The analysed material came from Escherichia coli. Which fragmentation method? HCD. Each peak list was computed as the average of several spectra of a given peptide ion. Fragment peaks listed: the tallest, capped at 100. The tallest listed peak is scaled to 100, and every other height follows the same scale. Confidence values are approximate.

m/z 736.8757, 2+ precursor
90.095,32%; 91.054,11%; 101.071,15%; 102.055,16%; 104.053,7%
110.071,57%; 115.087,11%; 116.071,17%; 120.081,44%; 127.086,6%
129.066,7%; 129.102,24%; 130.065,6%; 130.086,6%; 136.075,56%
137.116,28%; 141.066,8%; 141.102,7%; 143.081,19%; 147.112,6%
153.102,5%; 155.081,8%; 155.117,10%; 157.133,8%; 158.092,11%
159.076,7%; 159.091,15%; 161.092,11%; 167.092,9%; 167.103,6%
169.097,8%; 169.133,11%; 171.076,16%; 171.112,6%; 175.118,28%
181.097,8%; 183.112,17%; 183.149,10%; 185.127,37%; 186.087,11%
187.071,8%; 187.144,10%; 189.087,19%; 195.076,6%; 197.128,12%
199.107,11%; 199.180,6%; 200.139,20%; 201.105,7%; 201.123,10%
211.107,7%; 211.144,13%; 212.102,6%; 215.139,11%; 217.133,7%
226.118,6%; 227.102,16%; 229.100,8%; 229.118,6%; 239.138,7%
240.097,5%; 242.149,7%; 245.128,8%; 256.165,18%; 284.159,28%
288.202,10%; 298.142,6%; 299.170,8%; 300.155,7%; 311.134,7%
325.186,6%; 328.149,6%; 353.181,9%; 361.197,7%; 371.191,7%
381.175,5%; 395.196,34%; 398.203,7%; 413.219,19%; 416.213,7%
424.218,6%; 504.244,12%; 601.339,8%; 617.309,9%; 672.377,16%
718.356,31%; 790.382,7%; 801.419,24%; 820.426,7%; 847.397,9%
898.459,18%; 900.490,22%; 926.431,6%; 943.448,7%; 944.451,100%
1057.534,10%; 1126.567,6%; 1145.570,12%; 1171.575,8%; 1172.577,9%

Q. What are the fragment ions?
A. 102.055 -> immonium E, 104.053 -> immonium M, 120.081 -> immonium F, 161.092 -> a2, 171.076 -> b2-H2O, 185.127 -> y1, 189.087 -> b2, 284.159 -> b3-H2O, 325.186 -> int(NLP), 328.149 -> int(PET), 398.203 -> b4-H2O, 413.219 -> y3, 416.213 -> b4, 617.309 -> y5, 718.356 -> y6, 847.397 -> y7, 944.451 -> y8, 1057.534 -> y9, 1171.575 -> y10, 1172.577 -> y10 13C

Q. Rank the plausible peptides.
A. STLNLPETGFPMR[+10.0083] (99%)

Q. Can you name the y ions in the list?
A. y1, y3, y5, y6, y7, y8, y9 and y10.

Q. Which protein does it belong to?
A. Isoleucine--tRNA ligase (ileS, P00956), residues 6 to 18.

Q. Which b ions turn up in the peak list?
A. b2 and b4.

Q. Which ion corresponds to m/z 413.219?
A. The peak at m/z 413.219 is y3: the last 3 residues (PMR), charge 1+.